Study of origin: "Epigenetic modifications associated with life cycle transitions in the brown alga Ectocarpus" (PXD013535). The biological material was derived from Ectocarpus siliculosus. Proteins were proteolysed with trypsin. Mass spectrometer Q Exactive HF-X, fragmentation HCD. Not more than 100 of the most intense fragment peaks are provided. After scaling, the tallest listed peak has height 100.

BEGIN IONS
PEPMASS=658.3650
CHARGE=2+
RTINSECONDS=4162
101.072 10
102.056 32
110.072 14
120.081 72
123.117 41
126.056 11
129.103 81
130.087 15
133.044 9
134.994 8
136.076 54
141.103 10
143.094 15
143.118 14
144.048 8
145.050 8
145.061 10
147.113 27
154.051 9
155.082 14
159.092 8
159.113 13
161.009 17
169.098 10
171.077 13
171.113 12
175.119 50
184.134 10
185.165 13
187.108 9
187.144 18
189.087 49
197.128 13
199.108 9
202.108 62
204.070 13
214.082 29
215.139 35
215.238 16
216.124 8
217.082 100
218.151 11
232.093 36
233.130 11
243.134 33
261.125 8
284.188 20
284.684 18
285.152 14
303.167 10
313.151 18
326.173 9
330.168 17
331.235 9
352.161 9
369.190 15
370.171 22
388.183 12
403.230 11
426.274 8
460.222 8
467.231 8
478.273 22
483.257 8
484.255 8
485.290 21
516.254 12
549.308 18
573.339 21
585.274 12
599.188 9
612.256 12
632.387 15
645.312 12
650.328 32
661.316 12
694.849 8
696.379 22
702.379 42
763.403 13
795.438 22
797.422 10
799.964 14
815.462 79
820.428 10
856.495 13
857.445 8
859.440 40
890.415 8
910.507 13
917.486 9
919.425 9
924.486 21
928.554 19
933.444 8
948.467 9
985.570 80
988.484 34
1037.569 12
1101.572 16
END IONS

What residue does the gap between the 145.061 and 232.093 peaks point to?
Taking the difference yields 87.032, in agreement with serine (S), residue mass 87.032.

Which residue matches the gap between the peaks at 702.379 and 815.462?
A difference of 113.083 is observed; it matches leucine or isoleucine (L/I), residue mass 113.084.

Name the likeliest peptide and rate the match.
SGSVGILEAVVER (confidence 99%)

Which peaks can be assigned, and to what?
985.570 y9, 815.462 y7, 175.119 y1, 702.379 y6, 232.093 b3, 102.056 imm. E, 214.082 b3-H2O, 370.171 b5-H2O, 573.339 y5, 928.554 y8, 313.151 b4-H2O, 388.183 b5, 403.230 y3, 145.061 b2, 483.257 b6-H2O
Probably co-isolated: SEIEYFAM(ox)LAK (2+, m/z 659.32): 147.113 y1, 217.082 b2, 218.151 y2, 330.168 b3, 331.235 y3, 478.273 y4, 549.308 y5, 696.379 y6, 859.440 y7, 988.484 y8, 1101.572 y9